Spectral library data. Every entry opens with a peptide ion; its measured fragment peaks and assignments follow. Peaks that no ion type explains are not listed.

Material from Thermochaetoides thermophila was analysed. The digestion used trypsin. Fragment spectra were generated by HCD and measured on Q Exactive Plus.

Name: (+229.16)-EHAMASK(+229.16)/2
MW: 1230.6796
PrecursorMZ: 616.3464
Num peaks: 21
110.071 25 H immonium
209.102 9 internal-HA
230.169 96 whole tag
331.216 26 a1
359.212 89 b1
376.274 27 y1
437.243 18 y6²⁺
463.307 40 y2
468.276 20 a2
496.270 56 b2
534.343 56 y3
539.312 11 a3
567.307 53 b3
607.339 26 p-H2O²⁺
665.384 94 y4
670.351 6 a4
698.346 40 b4
736.421 87 y5
769.382 33 b5
856.416 15 b6
873.478 100 y6
Assignment confidence: 0.99

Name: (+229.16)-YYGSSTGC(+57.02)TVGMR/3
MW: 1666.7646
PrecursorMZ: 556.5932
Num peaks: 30
133.043 19 C(cam) immonium
136.075 11 Y immonium
158.092 6 y1-NH3
175.119 23 y1
218.059 4 internal-GC(+57.02)
230.170 24 whole tag
306.158 5 y2
346.153 10 y3-NH3
363.180 65 y3
365.238 9 a1
393.233 30 b1
445.222 6 y4-NH3
462.248 55 y4
528.299 6 a2
563.296 88 y5
613.317 76 b3
672.355 24 a4
682.339 29 b4-H2O
700.350 82 b4
723.327 56 y6
759.387 14 a5
769.371 47 b5-H2O
780.348 100 y7
787.382 40 b5
860.438 6 a6
870.419 5 b6-H2O
881.396 22 y8
888.432 12 b6
945.451 17 b7
968.427 6 y9
Assignment confidence: 0.99

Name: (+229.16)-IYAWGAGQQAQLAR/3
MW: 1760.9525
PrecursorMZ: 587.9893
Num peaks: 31
159.091 30 W immonium
175.119 30 y1
186.087 21 internal-GQ
200.102 8 internal-QA
230.170 18 whole tag
246.155 16 y2
257.123 7 internal-QQ
315.258 10 a1
343.253 18 b1
359.239 21 y3
487.298 29 y4
506.316 38 b2
549.358 8 a3
558.335 71 y5
577.355 83 b3
669.367 18 y6-NH3
686.393 76 y6
735.438 12 a4
763.432 31 b4
797.424 11 y7-NH3
814.451 23 y7
820.454 100 b5
854.445 18 y8-NH3
863.497 9 a6
871.472 48 y8
891.491 33 b6
942.511 13 y9
948.513 18 b7
982.502 7 y10-NH3
999.531 23 y10
1076.570 7 b8
Assignment confidence: 0.99

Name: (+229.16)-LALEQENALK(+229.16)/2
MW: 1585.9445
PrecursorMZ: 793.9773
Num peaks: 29
186.087 44 internal-NA
230.170 100 whole tag
299.170 33 internal-NAL
315.258 31 a1
343.253 64 b1
376.275 65 y1
386.295 8 a2
414.290 69 b2
489.359 24 y2
499.381 7 a3
527.374 40 b3
560.396 28 y3
628.425 7 a4
656.417 57 b4
674.438 33 y4
784.476 28 b5
784.973 39 p-H2O²⁺
785.468 85 p-NH3²⁺
803.482 31 y5
885.520 6 a6
913.520 44 b6
931.541 40 y6
1027.560 37 b7
1042.573 8 y7-H2O
1060.580 51 y7
1098.596 44 b8
1173.661 49 y8
1211.678 36 b9
1244.702 67 y9
Assignment confidence: 0.99

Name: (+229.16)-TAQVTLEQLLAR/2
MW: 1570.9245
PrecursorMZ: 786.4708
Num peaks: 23
175.119 48 y1
230.170 100 whole tag
303.222 18 a1
331.217 36 b1
402.253 23 b2
502.318 11 a3
530.312 42 b3
600.383 21 y5
601.387 28 a4
629.381 31 b4
729.426 11 y6
730.429 38 b5
777.465 21 p-H2O²⁺
777.960 33 p-NH3²⁺
842.511 15 y7
843.513 35 b6
943.556 36 y8
972.555 39 b7
1042.621 23 y9
1100.616 31 b8
1170.681 25 y10
1213.701 15 b9
1241.720 40 y11
Assignment confidence: 0.99

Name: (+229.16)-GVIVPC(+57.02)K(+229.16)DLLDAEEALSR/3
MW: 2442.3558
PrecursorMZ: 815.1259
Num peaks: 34
175.118 36 y1
230.170 75 whole tag
245.124 10 y2-NH3
287.191 17 b1
358.263 16 a2
386.259 41 b2
446.272 27 y4
499.342 77 b3
570.418 10 a4
575.315 22 y5
598.411 95 b4
606.880 14 b7²⁺
664.392 67 b8²⁺
720.933 24 b9²⁺
730.371 10 internal-PC(+57.02)K(+229.16)D
775.393 87 y7
777.477 21 b10²⁺
809.119 30 p-H2O³⁺
834.989 93 b11²⁺
870.510 21 b12²⁺
890.421 23 y8
923.480 100 y14²⁺
935.032 39 b13²⁺
973.008 23 y15²⁺
973.516 31 y15²⁺ 13C
999.552 28 b14²⁺
1000.053 38 b14²⁺ 13C
1003.508 22 y9
1029.560 24 y16²⁺
1035.074 26 b15²⁺
1035.573 38 b15²⁺ 13C
1091.607 13 b16²⁺
1116.586 51 y10
1231.618 14 y11
Assignment confidence: 0.99